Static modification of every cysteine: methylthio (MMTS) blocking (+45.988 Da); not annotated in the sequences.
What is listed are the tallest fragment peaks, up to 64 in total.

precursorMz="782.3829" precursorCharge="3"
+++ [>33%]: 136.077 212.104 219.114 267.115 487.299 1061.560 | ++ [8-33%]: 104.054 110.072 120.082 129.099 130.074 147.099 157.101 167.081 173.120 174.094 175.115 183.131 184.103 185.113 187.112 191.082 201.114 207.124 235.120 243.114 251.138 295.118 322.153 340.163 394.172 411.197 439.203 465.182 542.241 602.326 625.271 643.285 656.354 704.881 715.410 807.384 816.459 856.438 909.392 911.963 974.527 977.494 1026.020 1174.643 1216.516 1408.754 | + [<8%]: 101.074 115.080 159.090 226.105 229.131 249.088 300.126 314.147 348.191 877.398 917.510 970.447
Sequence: YMPNQAMTPHISGTTIDAQLR
Confidence in the match: almost certain, 99%
Mods: none
Chemical formula: C100H161N29O32S2
Calculated monoisotopic mass: 2344.1304 Da
Cleavages seen: 13 of 20
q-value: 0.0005
Precursor neutral mass: 2344.127 Da
Stretches of unproven order: Y1-M2, N4-Q5, A6-T8, A18-R21
Annotation: 487.30 [y4], 602.33 [y5], 715.41 [y6], 816.46 [y7], 917.51 [y8], 974.53 [y9], 1061.56 [y10], 1174.64 [y11], 656.35 [y12^2], 1408.75 [y13], 704.88 [y13^2], 856.44 [y16^2], 977.49 [y18^2], 1026.02 [y19^2], 911.96 [y17-NH3^2], 267.12 [a2], 207.12 [PH-CO internal], 212.10 [PN internal], 235.12 [PH internal], 314.15 [NQA internal], 340.16 [PNQ internal], 411.20 [PNQA internal], 542.24 [PNQAM internal], 643.29 [PNQAMT internal], 104.05 [immonium M], 110.07 [immonium H], 136.08 [immonium Y]

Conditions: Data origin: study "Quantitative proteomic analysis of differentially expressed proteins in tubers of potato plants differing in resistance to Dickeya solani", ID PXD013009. The biological material was derived from Solanum tuberosum. Experimental condition: material: tuber tissue. For digestion, trypsin was used. Measured on Q Exactive.